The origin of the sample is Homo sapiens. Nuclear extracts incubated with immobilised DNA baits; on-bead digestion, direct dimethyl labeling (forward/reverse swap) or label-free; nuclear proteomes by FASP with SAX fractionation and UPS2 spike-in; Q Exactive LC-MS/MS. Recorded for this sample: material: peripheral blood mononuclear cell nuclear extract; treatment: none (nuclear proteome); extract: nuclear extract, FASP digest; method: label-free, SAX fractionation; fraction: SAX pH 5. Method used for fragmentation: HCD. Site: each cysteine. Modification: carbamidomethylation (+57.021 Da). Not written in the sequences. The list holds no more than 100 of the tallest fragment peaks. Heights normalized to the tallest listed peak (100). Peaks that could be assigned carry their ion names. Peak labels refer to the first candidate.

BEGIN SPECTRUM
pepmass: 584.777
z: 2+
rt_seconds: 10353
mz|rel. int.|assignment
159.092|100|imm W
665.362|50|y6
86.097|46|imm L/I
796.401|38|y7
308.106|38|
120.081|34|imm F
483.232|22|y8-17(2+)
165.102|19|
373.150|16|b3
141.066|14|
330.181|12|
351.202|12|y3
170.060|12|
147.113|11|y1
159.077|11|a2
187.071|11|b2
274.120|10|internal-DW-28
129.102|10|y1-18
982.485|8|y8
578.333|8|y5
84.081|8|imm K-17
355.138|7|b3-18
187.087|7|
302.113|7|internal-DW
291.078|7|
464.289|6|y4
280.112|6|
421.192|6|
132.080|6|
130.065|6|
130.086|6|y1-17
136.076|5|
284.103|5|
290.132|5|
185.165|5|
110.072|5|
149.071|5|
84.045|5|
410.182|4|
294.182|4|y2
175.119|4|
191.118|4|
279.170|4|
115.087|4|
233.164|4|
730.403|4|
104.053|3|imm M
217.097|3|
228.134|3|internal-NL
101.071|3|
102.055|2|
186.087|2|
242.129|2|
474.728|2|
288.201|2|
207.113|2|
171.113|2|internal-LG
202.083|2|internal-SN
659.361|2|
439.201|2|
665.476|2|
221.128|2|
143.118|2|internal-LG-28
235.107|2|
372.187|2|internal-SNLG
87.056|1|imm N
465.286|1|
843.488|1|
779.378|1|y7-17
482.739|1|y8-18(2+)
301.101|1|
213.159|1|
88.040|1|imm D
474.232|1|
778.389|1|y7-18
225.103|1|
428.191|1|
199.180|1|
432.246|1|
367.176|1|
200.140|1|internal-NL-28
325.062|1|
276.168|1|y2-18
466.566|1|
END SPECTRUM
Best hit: ADWMSNLGFK
Confidence: almost certain, 99%
Next best: none
Formula: C53H77N13O15S
Calculated mass: 1167.5383 Da
Intensity explained: 66%
Cleavages seen: 8 of 9
Species: Homo sapiens
Precursor neutral mass: 1167.539 Da
Stretches of unproven order: A1-D2